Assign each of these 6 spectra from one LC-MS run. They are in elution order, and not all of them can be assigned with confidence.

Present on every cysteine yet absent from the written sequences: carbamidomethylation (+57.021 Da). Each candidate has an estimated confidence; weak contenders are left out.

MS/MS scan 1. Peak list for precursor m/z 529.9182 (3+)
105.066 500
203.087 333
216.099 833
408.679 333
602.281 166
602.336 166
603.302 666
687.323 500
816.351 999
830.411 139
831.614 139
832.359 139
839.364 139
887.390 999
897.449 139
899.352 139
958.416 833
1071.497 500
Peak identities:
816.351 y7
887.390 y8
216.099 b2
203.087 int(AM)
408.679 y7++
Best candidate: SQAMVLAASNDDHTK, probability 90%
Formula: C64H106N20O25S | Matched intensity: 46% | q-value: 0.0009 | Organism: Cicer arietinum | Residues the ladder does not order: S1-Q2, A3-A7, S9-K15

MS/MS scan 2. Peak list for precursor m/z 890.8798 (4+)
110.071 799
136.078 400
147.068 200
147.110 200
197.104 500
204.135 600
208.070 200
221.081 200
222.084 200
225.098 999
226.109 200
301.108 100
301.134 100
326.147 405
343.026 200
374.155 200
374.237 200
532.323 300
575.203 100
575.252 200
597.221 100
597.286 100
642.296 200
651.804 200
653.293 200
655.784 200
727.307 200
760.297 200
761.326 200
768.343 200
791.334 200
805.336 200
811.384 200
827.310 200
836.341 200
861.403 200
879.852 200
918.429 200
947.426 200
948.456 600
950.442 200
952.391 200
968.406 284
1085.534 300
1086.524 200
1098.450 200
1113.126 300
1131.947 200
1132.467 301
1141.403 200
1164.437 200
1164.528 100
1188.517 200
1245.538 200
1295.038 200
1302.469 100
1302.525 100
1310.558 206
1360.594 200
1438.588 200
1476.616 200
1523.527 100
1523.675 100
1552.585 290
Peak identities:
225.098 b2
110.071 imm(H)
204.135 y2
948.456 y12
197.104 a2
326.147 b3
136.078 imm(Y)
1085.534 y13
147.110 y1
374.237 y4
642.296 y15-NH3++
811.384 y18++
879.852 b19-H2O++
1295.038 y29++
Best candidate: SHTTSYGTHTGSGGGTGDDYGTYNTHGGGGGMTGAVGK, probability 60%

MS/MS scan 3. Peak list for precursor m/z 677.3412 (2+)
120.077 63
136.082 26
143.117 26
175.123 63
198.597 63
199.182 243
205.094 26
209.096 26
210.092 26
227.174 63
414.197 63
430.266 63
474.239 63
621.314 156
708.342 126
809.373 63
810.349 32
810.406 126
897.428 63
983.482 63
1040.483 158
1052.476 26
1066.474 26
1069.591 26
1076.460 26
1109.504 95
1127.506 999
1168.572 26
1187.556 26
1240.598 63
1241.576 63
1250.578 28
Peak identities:
1127.506 y12
199.182 a2
1040.483 y11
621.314 y6
708.342 y7
1109.504 y12-H2O
227.174 b2
474.239 y5
1240.598 y13
Best candidate: ILSGSSTSFAGGNR, probability 90%
Formula: C56H92N18O21 | Matched intensity: 65% | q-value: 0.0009 | Organism: Cicer arietinum | Residues the ladder does not order: G4-T7, A10-R14

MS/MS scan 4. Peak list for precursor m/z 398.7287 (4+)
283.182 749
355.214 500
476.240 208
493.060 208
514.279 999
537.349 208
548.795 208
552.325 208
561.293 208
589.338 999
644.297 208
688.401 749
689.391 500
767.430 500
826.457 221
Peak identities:
514.279 y9++
589.338 y5
688.401 y6
355.214 b3
767.430 b7
476.240 y4
Best candidate: TRPPITTHVLDVSR, probability 90%
Formula: C69H118N22O21 | Matched intensity: 59% | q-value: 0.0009 | Organism: Cicer arietinum | Residues the ladder does not order: T1-P3, P4-I5, D11-R14

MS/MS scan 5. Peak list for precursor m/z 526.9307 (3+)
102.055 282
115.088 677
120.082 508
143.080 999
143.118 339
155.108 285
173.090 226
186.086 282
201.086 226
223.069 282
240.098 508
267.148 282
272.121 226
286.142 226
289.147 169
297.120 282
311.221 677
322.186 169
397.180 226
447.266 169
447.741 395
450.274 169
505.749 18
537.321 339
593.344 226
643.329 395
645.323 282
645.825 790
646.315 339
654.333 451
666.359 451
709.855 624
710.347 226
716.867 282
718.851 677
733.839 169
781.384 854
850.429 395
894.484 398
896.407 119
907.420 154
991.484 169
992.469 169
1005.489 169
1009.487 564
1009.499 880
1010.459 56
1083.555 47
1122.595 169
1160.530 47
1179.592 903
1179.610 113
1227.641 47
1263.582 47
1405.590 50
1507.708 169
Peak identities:
143.080 b2
1179.592 y10
1009.499 y8
781.384 y6
645.825 y11-NH3++
115.088 a2
718.851 y12++
709.855 y12-H2O++
120.082 imm(F)
654.333 y11++
666.359 y5
894.484 y7
447.741 y7++
537.321 y4
102.055 imm(E)
186.086 int(QG)
645.323 y11-H2O++
173.090 int(AE-CO)
201.086 int(AE)
272.121 b3
286.142 int(GID)
710.347 y12-NH3++
322.186 y2
450.274 y3
991.484 y8-H2O
992.469 y8-NH3
1122.595 y9
896.407 b9-NH3
Best candidate: AAEQGIDIDESKFR, probability 99%
Formula: C67H107N19O25 | Matched intensity: 65% | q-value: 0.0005 | Residues the ladder does not order: F13-R14

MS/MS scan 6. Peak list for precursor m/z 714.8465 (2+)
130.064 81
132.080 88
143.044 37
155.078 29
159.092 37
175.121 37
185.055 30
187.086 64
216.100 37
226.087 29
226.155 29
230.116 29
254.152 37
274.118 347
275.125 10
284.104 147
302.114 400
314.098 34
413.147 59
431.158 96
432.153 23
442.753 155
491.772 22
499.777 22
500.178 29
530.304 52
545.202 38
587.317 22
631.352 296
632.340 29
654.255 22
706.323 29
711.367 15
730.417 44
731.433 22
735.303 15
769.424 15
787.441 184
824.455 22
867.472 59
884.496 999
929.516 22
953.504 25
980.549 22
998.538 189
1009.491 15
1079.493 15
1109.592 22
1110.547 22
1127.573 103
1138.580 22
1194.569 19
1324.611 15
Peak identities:
884.496 y8
302.114 b2
274.118 a2
631.352 y5
998.538 y9
787.441 y7
442.753 y8++
284.104 b2-H2O
1127.573 y10
431.158 b3
413.147 b3-H2O
867.472 y8-NH3
530.304 y4
730.417 y6
545.202 b4
159.092 imm(W)
175.121 y1
254.152 int(PGV)
706.323 parent-NH3++
499.777 y9++
1110.547 y10-NH3
769.424 y7-H2O
Best candidate: DWENPGVTQLNR, probability 99%
Formula: C61H93N19O21 | Matched intensity: 79% | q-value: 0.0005 | Organism: Escherichia coli | Residues the ladder does not order: D1-W2, Q9-N11

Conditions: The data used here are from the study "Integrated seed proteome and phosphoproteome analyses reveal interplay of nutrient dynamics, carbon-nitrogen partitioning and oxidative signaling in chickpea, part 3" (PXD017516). The sample derives from Cicer arietinum. Phenol extraction with methanolic ammonium acetate precipitation, TFE-based in-solution trypsin digestion, TiO2 phosphopeptide enrichment; LC-MS/MS on TripleTOF 6600. Sample conditions: material: seed; extract: TiO2 phosphopeptide enrichment. The digest was prepared with trypsin. MS/MS acquired on TripleTOF 6600.